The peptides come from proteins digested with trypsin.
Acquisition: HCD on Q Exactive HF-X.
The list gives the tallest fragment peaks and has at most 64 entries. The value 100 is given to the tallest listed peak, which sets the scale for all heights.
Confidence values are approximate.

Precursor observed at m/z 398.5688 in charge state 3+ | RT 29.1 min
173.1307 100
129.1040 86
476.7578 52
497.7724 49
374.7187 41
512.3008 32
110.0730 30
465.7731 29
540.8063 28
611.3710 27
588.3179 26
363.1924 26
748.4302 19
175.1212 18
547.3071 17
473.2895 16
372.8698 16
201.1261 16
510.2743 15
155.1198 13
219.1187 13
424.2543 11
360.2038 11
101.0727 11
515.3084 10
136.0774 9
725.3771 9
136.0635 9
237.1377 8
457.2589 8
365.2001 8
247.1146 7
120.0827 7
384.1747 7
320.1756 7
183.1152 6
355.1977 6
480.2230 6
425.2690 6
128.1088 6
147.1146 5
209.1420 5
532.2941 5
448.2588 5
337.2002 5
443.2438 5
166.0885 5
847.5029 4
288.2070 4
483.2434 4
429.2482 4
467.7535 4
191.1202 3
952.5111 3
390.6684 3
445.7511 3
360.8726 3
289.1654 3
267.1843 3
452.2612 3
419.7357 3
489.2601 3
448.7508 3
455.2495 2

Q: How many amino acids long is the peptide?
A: Peptide length = 11 residues.

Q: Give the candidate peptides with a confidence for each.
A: LKGGLHDLANR (firm, 99%)

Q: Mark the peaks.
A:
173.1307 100 ?
129.1040 86 ?
476.7578 52 y9(2+)
497.7724 49 ?
374.7187 41 ?
512.3008 32 ?
110.0730 30 Imm-H
465.7731 29 ?
540.8063 28 y10(2+)
611.3710 27 ?
588.3179 26 y5
363.1924 26 y6(2+)
748.4302 19 ?
175.1212 18 y1
547.3071 17 ?
473.2895 16 y4
372.8698 16 ?
201.1261 16 ?
510.2743 15 ?
155.1198 13 ?
219.1187 13 ?
424.2543 11 ?
360.2038 11 y3
101.0727 11 ?
515.3084 10 ?
136.0774 9 ?
725.3771 9 y6
136.0635 9 ?
237.1377 8 ?
457.2589 8 ?
365.2001 8 internal GGLH
247.1146 7 ?
120.0827 7 ?
384.1747 7 ?
320.1756 7 ?
183.1152 6 ?
355.1977 6 ?
480.2230 6 ?
425.2690 6 ?
128.1088 6 ?
147.1146 5 ?
209.1420 5 ?
532.2941 5 y10-NH3(2+)
448.2588 5 ?
337.2002 5 ?
443.2438 5 ?
166.0885 5 ?
847.5029 4 ?
288.2070 4 ?
483.2434 4 ?
429.2482 4 ?
467.7535 4 y9-H2O(2+)
191.1202 3 ?
952.5111 3 y9
390.6684 3 ?
445.7511 3 ?
360.8726 3 y10(3+)
289.1654 3 y2
267.1843 3 ?
452.2612 3 ?
419.7357 3 y7(2+)
489.2601 3 ?
448.7508 3 ?
455.2495 2 ?
Likely interfering peptide: TVM(ox)VHVSHLR (3+, m/z 398.89): b2 at 201.13 | y2 at 288.21 | y3 at 425.27 | y4 at 512.30 | y5 at 611.37 | y6 at 748.43 | y7 at 847.50